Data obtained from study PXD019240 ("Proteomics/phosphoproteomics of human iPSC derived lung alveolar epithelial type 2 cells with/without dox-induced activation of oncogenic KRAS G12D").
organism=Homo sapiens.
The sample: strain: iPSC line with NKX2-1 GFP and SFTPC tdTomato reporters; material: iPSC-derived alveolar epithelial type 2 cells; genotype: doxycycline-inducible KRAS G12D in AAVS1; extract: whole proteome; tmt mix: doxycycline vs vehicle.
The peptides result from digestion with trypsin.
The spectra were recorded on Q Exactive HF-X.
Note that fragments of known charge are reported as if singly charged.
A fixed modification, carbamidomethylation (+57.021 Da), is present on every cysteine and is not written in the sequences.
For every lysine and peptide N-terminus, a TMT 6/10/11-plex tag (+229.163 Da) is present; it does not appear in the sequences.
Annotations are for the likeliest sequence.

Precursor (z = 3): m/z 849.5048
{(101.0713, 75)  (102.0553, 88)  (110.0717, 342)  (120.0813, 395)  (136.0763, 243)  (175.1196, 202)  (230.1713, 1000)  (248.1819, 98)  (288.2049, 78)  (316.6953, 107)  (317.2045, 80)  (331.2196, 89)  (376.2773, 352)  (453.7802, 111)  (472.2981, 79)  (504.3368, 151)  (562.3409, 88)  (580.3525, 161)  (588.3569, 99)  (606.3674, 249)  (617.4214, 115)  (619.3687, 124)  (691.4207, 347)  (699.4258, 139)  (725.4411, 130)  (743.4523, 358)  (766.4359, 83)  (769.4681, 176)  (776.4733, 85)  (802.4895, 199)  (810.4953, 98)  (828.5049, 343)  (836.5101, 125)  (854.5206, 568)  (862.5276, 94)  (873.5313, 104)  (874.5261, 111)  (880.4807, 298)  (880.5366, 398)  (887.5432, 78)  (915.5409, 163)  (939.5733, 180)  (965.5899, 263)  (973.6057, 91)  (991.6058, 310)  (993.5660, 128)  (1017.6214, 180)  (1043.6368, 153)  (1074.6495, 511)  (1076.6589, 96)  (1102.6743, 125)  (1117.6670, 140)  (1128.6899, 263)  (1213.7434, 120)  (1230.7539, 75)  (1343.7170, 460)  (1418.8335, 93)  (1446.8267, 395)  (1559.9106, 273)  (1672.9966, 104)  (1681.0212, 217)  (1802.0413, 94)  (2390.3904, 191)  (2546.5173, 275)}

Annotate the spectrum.
imm Q	101.0713
imm E	102.0553
tag ion	230.1713
b1	317.2045
y1	376.2773
y2	504.3368
y8-H2O 2+	606.3674
y3	617.4214
y5	874.5261
b6	1117.6670
b7	1230.7539
a9	1418.8335
b9	1446.8267
b10	1559.9106
b11	1672.9966
b12	1802.0413
prec	2546.5173

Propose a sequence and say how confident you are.
SISNKELSELIEQLQK [very strong]

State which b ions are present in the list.
b1, b6, b7, b9, b10, b11 and b12.